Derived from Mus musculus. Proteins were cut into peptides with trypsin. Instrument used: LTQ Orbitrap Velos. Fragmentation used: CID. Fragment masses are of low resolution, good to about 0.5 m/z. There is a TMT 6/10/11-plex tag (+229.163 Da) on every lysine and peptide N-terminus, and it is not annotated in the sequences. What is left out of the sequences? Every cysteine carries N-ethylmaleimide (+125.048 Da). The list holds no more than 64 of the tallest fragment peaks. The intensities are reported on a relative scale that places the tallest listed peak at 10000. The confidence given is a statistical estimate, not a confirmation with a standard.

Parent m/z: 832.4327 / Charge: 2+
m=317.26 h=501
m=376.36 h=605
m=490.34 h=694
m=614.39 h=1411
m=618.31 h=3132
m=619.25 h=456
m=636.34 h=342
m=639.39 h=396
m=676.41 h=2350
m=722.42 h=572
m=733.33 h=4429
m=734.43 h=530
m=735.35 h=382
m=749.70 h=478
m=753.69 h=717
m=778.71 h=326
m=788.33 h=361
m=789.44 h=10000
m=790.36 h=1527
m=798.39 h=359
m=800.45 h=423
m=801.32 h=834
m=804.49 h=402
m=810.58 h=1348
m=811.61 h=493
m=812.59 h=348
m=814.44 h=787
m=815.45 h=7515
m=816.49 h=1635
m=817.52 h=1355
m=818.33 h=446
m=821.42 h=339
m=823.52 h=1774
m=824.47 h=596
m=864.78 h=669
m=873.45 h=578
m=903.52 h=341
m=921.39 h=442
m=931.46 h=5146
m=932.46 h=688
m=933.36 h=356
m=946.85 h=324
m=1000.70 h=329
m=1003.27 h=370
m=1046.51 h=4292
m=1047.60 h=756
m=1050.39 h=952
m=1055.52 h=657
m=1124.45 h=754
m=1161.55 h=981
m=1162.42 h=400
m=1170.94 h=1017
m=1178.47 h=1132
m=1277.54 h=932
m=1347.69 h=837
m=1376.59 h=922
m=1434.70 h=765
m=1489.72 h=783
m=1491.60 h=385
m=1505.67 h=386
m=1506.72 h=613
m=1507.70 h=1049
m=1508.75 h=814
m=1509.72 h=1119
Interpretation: SWDDTSEQVVLR (prob. 99%)
Modified residues: only the fixed ones
Formula: C69[13C]4H115N18[15N]O25
Error: +5.6 ppm
Explained intensity: 40%
Backbone bonds with an ion: 10 of 11
Precursor neutral mass: 1662.851 Da
Residues the ladder does not order: T5-S6
Labelled peaks: 614.39 [y5], 931.46 [y8], 1046.51 [y9], 1161.55 [y10], 1347.69 [y11], 317.26 [b1], 618.31 [b3], 733.33 [b4], 921.39 [b6], 1050.39 [b7], 1178.47 [b8], 1277.54 [b9], 1376.59 [b10], 1489.72 [b11], 823.52 [parent-18^2+], 619.25 [b3 iso1], 734.43 [b4 iso1], 932.46 [y8 iso1], 1047.60 [y9 iso1], 1162.42 [y10 iso1]